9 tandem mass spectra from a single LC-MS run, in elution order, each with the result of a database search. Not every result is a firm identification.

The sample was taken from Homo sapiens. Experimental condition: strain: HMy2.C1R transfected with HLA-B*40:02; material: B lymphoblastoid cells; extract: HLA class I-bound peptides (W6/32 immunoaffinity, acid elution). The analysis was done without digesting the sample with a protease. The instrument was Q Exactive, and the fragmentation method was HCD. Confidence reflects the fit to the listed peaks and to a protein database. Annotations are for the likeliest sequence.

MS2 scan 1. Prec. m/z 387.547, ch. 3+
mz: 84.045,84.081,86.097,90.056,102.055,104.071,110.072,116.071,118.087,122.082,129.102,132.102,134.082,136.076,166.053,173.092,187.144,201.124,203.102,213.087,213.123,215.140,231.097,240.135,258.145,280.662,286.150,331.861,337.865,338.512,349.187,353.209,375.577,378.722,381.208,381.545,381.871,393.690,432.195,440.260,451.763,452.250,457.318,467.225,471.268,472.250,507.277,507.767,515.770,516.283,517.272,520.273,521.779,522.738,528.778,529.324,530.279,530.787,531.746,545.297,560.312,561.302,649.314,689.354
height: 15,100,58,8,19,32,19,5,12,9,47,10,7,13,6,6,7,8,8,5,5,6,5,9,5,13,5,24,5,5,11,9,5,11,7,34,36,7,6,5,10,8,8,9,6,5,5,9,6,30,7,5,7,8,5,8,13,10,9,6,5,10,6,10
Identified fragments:
  90.056 y1+ +A
  560.312 y5+
  280.662 y5++
  689.354 y6+ +E
  452.250 y8++ +TL
  258.145 b2+ +KE
  472.250 b8++
  201.124 y2-NH3+
  507.767 y9-H2O++
  240.135 b2-H2O+
  381.545 p-H2O+++
  381.871 p-NH3+++
  471.268 internal GREK
  84.045 immonium E-H2O
  84.081 immonium K-NH3
  86.097 immonium L/I
  102.055 immonium E
Top candidate: KETLEGREKA 99%
Mods: none | Elemental formula: C48H85N15O18 | From protein: Mediator of RNA polymerase II transcription subunit 27 (MED27, Q6P2C8) | Taxon: Homo sapiens

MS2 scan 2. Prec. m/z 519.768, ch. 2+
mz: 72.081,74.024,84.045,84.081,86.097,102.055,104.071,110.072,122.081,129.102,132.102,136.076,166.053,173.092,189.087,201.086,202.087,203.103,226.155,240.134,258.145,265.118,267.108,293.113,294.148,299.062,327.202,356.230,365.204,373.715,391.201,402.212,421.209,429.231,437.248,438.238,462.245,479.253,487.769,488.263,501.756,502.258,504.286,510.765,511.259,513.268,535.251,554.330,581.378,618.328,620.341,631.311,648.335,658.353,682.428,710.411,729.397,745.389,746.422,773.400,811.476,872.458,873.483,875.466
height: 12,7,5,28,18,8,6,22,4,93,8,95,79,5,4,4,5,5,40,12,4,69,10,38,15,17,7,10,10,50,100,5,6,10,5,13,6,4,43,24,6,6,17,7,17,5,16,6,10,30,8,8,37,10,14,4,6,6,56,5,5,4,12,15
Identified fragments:
  166.053 y1+ +M[+15.9949]
  294.148 y2+ +K
  391.201 y3+ +P
  504.286 y4+ +L
  618.328 y5+ +N
  746.422 y6+ +K
  373.715 y6++
  875.466 y7+ +E
  438.238 y7++
  293.113 b2+ +YE
  421.209 b3+ +K
  535.251 b4+ +N
  648.335 b5+ +L
  745.389 b6+ +P
  873.483 b7+ +K
  437.248 b7++
  327.202 y3-CH4SO+
  554.330 y5-CH4SO+
  682.428 y6-CH4SO+
  729.397 y6-NH3+
  365.204 y6-NH3++
  429.231 y7-H2O++
  631.311 b5-NH3+
  265.118 a2+
  620.341 a5+
  487.769 p-CH4SO++
  510.765 p-H2O++
  511.259 p-NH3++
  226.155 internal PK
  240.134 internal EK-H2O
  258.145 internal EK
  356.230 internal KNL
  84.045 immonium E-H2O
  84.081 immonium K-NH3
  86.097 immonium L/I
  102.055 immonium E
  136.076 immonium Y
Top candidate: YEKNLPKM[+15.9949] 99%
Mods: oxidation on M8 | Elemental formula: C46H75N11O14S | From protein: Arf-GAP with coiled-coil, ANK repeat and PH domain-containing protein 2 (ACAP2, Q15057) | Taxon: Homo sapiens

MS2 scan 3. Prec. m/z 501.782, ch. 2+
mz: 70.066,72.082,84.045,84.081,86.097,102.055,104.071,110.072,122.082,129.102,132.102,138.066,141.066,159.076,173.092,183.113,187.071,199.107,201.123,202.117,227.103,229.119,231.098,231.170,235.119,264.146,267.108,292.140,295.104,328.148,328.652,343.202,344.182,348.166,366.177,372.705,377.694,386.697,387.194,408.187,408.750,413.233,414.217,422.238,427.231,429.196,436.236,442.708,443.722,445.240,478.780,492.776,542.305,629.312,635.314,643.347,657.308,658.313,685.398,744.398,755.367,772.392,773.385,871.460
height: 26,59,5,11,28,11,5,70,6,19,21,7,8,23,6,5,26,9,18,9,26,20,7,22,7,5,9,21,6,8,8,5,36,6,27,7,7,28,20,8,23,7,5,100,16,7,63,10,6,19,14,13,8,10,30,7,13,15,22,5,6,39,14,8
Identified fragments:
  132.102 y1+ +L
  231.170 y2+ +V
  408.750 y7++
  187.071 b2+ +GE
  542.305 b5+ +ARK
  643.347 b6+ +T
  772.392 b7+ +E
  386.697 b7++
  871.460 b8+ +V
  436.236 b8++
  755.367 b7-NH3+
  377.694 b7-H2O++
  427.231 b8-H2O++
  159.076 a2+
  744.398 a7+
  492.776 p-H2O++
  72.082 immonium V
  84.045 immonium E-H2O
  84.081 immonium K-NH3
  86.097 immonium L/I
  102.055 immonium E
Top candidate: GEARKTEVL 99%
Mods: none | Elemental formula: C42H75N13O15 | From protein: Tyrosine-protein kinase JAK3 (JAK3, P52333) | Taxon: Homo sapiens
Another precursor seems to contribute: VEHPGHPEV [z=2] - b2+ 229.119, y3+ 344.182, b3+ 366.177, y6+ 635.314, b6+ 657.308

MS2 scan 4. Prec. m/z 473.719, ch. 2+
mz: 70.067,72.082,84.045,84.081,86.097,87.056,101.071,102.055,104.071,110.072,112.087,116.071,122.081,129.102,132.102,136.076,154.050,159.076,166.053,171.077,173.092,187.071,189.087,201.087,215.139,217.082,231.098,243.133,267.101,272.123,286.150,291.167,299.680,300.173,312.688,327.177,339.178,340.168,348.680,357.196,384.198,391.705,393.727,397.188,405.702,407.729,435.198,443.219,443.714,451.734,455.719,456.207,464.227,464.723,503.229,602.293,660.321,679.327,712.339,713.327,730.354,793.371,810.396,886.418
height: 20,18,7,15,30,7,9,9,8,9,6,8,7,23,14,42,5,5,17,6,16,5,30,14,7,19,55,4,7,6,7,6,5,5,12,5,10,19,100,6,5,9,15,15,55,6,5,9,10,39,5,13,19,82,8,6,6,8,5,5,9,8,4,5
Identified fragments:
  166.053 y1+ +M[+15.9949]
  267.101 y2+ +T
  503.229 y4+ +HV
  602.293 y5+ +V
  730.354 y6+ +Q
  217.082 b2+ +SE
  712.339 y6-H2O+
  713.327 y6-NH3+
  189.087 a2+
  72.082 immonium V
  84.045 immonium E-H2O
  101.071 immonium Q
  102.055 immonium E
  110.072 immonium H
Top candidate: SEQVHVTM[+15.9949] 90%
Mods: oxidation on M8 | Elemental formula: C38H63N11O15S | From protein: E3 ubiquitin-protein ligase Topors (TOPORS, Q9NS56) | Taxon: Homo sapiens

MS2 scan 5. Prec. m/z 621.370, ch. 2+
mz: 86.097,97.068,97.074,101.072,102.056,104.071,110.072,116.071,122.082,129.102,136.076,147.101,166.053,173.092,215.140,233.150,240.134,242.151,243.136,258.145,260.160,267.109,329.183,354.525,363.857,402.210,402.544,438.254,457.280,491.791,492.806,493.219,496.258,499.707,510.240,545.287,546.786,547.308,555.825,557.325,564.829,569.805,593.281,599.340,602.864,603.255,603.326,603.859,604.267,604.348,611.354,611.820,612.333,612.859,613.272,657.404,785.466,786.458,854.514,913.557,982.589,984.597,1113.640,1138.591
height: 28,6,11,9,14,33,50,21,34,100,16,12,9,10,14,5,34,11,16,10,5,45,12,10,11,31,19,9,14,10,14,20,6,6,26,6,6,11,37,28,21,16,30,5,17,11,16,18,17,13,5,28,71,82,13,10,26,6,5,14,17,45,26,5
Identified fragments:
  260.160 y2+ +QL
  657.404 y5+ +RLQ
  785.466 y6+ +Q
  913.557 y7+ +K
  984.597 y8+ +A
  492.806 y8++
  1113.640 y9+ +E
  557.325 y9++
  258.145 b2+ +KE
  329.183 b3+ +A
  457.280 b4+ +K
  854.514 b7+ +QRL
  982.589 b8+ +Q
  491.791 b8++
  555.825 b9++ +Q
  242.151 y2-H2O+
  243.136 y2-NH3+
  240.134 b2-H2O+
  547.308 b9-NH3++
  612.859 p-NH3++
  86.097 immonium L/I
  101.072 immonium Q
  102.056 immonium E
Top candidate: KEAKQRLQQL 99%
Mods: none | Elemental formula: C53H96N18O16 | From protein: Mitochondrial import receptor subunit TOM7 homolog (TOMM7, Q9P0U1) | Taxon: Homo sapiens

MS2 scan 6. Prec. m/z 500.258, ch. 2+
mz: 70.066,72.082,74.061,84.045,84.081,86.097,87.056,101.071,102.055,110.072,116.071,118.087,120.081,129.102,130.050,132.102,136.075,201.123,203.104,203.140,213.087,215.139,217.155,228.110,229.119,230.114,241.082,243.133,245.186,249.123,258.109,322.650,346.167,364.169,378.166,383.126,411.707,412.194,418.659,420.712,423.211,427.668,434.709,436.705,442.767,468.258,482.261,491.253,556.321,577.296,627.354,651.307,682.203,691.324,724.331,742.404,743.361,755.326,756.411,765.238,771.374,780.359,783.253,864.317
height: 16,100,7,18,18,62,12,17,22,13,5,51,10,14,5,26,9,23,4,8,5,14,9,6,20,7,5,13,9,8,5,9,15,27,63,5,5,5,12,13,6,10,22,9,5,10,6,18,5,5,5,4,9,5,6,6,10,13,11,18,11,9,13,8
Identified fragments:
  132.102 y1+ +L
  245.186 y2+ +L
  423.211 b3+ +REH
  755.326 b6+ +M[+15.9949]GQ
  378.166 b6++
  434.709 b7++ +L
  691.324 b6-CH4SO+
  468.258 p-CH4SO++
  491.253 p-H2O++
  84.045 immonium E-H2O
  86.097 immonium L/I
  101.071 immonium Q
  102.055 immonium E
  110.072 immonium H
Top candidate: REHM[+15.9949]GQLL 80%

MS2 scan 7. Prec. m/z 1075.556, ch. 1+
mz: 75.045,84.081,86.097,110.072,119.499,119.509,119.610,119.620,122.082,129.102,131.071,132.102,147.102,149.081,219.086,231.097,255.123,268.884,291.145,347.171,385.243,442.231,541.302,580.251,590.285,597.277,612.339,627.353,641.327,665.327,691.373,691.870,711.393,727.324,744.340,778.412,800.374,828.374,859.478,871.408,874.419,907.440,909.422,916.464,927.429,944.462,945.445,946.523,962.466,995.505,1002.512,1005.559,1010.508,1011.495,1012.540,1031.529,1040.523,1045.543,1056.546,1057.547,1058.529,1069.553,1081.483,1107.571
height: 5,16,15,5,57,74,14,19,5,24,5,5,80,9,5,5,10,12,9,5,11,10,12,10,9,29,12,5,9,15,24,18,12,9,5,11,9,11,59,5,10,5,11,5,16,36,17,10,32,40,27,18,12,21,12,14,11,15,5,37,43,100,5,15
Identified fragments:
  132.102 y1+ +L
  859.478 y7+
  597.277 b5+
  744.340 b6+ +F
  944.462 b8+ +TV
  580.251 b5-NH3+
  727.324 b6-NH3+
  828.374 b7-NH3+
  927.429 b8-NH3+
  916.464 a8+
  1057.547 p-H2O+
  1058.529 p-NH3+
  86.097 immonium L/I
  110.072 immonium H
Top candidate: SESHRFTVL 98%
Mods: none | Elemental formula: C47H74N14O15 | From protein: Phosphatidylinositol-3,5-bisphosphate 3-phosphatase MTMR6 (MTMR6, Q9Y217) | Taxon: Homo sapiens

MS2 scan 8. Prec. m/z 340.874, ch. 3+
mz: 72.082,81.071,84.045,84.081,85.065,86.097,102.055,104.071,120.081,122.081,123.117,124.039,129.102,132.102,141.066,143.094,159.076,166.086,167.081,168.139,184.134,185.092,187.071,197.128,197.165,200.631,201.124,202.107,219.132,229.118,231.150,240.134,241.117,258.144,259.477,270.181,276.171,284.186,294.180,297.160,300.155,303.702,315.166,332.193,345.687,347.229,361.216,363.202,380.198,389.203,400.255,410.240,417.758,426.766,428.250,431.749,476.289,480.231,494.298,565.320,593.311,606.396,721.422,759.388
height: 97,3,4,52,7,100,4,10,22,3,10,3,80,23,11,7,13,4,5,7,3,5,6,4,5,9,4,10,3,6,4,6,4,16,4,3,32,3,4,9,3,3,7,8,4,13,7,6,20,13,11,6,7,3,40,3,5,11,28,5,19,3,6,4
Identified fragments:
  132.102 y1+ +L
  219.132 y2+ +S
  347.229 y3+ +K
  494.298 y4+ +F
  258.144 b2+ +KE
  315.166 b3+ +G
  428.250 b4+ +I
  201.124 y2-H2O+
  476.289 y4-H2O+
  240.134 b2-H2O+
  241.117 b2-NH3+
  410.240 b4-H2O+
  400.255 a4+
  159.076 internal EG-CO
  187.071 internal EG
  270.181 internal GIV
  276.171 internal FK
  300.155 internal EGI
  363.202 internal FKS
  72.082 immonium V
  84.045 immonium E-H2O
  84.081 immonium K-NH3
  86.097 immonium L/I
  102.055 immonium E
  120.081 immonium F
Top candidate: KEGIVFKSL 99%
Mods: none | Elemental formula: C48H81N11O13 | From protein: Protein mono-ADP-ribosyltransferase PARP4 (PARP4, Q9UKK3) | Taxon: Homo sapiens

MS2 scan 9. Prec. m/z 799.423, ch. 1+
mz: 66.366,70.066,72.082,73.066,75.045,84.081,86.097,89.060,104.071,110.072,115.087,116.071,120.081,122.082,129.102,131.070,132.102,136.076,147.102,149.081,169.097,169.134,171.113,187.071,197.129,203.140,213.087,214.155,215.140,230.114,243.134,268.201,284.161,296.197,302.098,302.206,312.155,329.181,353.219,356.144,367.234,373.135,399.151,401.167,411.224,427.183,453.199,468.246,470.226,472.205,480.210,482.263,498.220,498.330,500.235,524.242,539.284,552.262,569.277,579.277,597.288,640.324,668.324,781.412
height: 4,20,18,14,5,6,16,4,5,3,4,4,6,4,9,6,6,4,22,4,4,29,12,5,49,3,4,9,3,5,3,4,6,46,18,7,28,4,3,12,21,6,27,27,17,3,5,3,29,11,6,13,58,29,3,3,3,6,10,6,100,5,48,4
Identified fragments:
  132.102 y1+ +L
  203.140 y2+ +A
  302.206 y3+ +V
  498.330 y5+ +PV
  187.071 b2+ +GE
  302.098 b3+ +D
  399.151 b4+ +P
  498.220 b5+ +V
  597.288 b6+ +V
  668.324 b7+ +A
  480.210 b5-H2O+
  579.277 b6-H2O+
  470.226 a5+
  781.412 p-H2O+
  169.134 internal PV-CO
  171.113 internal VA
  197.129 internal PV
  213.087 internal DP
  296.197 internal PVV
  312.155 internal DPV
  367.234 internal PVVA
  411.224 internal DPVV
  70.066 immonium P
  72.082 immonium V
  86.097 immonium L/I
Top candidate: GEDPVVAL 99%
Mods: none | Elemental formula: C35H58N8O13 | From protein: E3 ubiquitin-protein ligase HERC2 (HERC2, O95714) | Taxon: Homo sapiens